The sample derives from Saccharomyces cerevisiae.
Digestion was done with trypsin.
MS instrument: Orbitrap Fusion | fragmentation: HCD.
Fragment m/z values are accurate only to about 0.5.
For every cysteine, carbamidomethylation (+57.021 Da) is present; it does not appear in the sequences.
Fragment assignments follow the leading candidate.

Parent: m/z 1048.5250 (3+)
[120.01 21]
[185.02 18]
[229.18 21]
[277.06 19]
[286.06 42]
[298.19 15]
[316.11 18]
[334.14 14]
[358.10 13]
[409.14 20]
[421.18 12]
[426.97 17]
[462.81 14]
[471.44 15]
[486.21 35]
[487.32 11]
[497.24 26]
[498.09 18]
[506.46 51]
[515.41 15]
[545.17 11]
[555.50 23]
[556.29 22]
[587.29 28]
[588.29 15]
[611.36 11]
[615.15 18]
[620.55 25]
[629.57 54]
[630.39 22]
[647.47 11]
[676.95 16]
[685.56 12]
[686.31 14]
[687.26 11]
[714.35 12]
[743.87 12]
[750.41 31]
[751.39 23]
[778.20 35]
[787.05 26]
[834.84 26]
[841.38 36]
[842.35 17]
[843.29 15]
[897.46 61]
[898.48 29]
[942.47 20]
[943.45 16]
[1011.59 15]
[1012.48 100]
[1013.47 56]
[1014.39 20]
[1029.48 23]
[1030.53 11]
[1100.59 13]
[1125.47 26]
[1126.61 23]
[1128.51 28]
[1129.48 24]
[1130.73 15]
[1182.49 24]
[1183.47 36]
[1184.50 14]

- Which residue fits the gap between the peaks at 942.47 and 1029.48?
  The gap is 87.01, which matches serine (S), residue mass 87.03.

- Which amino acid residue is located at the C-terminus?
  Residue: arginine (R).

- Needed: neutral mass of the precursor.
  The expression (m/z − 1.00728) × 3 evaluates to 3142.553 Da.

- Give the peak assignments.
  120.01 imm(F); 185.02 y1; 286.06 y2; 421.18 b8 2+; 486.21 y4; 487.32 y4 isotope; 515.41 b10 2+; 587.29 y5; 629.57 b12 2+; 743.87 b14 2+; 750.41 y6; 787.05 b15 2+; 841.38 b8; 842.35 b8 isotope; 897.46 y7; 898.48 y7 isotope; 942.47 b9; 1012.48 y8; 1013.47 y8 isotope; 1029.48 b10; 1030.53 b10 isotope; 1100.59 a11; 1125.47 y9; 1126.61 y9 isotope; 1128.51 b11; 1129.48 b11 isotope; 1182.49 y10

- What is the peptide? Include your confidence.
    R[Label:13C(6)15N(4)]TLSSSAQTSVEIDSLFEGIDFYTSITR[Label:13C(6)15N(4)], 99%

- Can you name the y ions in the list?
  y1, y2, y4, y5, y6, y7, y8, y9 and y10.

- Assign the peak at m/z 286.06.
  What appears at m/z 286.06 is y2, namely the last 2 residues (TR), charge 1+.

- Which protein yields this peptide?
  Heat shock protein SSA1 (SSA1, P10591), residues 269 to 296 (other genes whose proteins hold it: 1).

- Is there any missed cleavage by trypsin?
  There are none.